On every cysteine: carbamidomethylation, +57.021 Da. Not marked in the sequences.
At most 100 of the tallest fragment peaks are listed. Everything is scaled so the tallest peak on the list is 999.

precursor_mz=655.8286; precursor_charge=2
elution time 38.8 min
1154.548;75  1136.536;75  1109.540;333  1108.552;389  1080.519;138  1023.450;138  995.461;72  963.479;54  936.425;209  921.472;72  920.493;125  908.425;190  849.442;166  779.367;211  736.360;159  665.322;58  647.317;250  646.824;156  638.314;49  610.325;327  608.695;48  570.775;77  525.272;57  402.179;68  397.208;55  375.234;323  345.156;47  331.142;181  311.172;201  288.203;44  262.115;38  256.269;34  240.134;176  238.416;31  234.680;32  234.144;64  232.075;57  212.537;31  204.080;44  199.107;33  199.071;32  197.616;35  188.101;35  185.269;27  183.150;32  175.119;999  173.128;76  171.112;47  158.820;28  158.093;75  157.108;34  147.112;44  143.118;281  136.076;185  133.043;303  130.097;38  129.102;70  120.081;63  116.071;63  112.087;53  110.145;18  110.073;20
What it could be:
1. GLCAIAQAESLR and a sodium ion in place of a proton (+21.982 Da), position not fixed by the fragments	0.90
Observed mass: 1309.643 Da
Peak assignments:
175.119,y1
375.234,y3
133.043,imm. C(cam)
143.118,a2
647.317,parent-NH3^2
779.367,y7-NH3
936.425,b9
908.425,a9
331.142,b3
646.824,parent-H2O^2
1023.450,b10
570.775,y10^2
158.093,y1-NH3
1136.536,b11
995.461,a10
402.179,b4
232.075,CA internal
963.479,y9-NH3
112.087,imm. R-NH3
345.156,LCA internal
171.112,b2
204.080,CA-CO internal
288.203,y2
157.108,y1-H2O

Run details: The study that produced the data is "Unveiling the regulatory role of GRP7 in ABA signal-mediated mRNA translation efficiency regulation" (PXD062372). The specimen is from Arabidopsis thaliana. Digestion: trypsin. For these spectra the fragmentation method was HCD.